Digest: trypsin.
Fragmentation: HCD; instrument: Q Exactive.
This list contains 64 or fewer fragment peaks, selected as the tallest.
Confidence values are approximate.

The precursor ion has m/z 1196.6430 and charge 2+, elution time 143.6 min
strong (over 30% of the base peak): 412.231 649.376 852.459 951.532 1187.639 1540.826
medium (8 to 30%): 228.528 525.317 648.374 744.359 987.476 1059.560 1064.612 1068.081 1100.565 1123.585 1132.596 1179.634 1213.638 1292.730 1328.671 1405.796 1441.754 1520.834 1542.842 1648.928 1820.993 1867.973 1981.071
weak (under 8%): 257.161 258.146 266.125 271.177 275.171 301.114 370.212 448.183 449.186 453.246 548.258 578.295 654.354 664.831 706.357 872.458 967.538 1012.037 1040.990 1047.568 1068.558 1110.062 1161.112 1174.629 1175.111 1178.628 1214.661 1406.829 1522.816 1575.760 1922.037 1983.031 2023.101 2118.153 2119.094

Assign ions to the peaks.
275.171: y2 +QK, 412.231: y3 +H, 525.317: y4 +I, 654.354: y5 +E, 852.459: y7 +PT, 951.532: y8 +V, 1064.612: y9 +I, 1179.634: y10 +D, 1292.730: y11 +L, 1405.796: y12 +I, 1520.834: y13 +D, 1648.928: y14 +K, 1820.993: y16 +GD, 1922.037: y17 +T, 2023.101: y18 +T, 1012.037: y18++, 1047.568: y19++ +A, 1132.596: y21++ +GL, 1161.112: y22++ +G, 370.212: b5, 744.359: b9, 872.458: b10 +K, 987.476: b11 +D, 1100.565: b12 +I, 1213.638: b13 +L, 1328.671: b14 +D, 664.831: b14++, 1441.754: b15 +I, 1540.826: b16 +V, 1867.973: b19 +PTE, 1981.071: b20 +I, 1059.560: b21++ +H, 1123.585: b22++ +Q, 257.161: y2-H2O, 258.146: y2-NH3, 453.246: b6-H2O, 1522.816: b16-H2O, 1187.639: precursor-H2O++, 266.125: HQ internal, 578.295: PTEIH internal, 706.357: PTEIHQ internal

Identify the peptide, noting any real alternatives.
- AGGLATTGDKDILDIVPTEIHQK - 0.99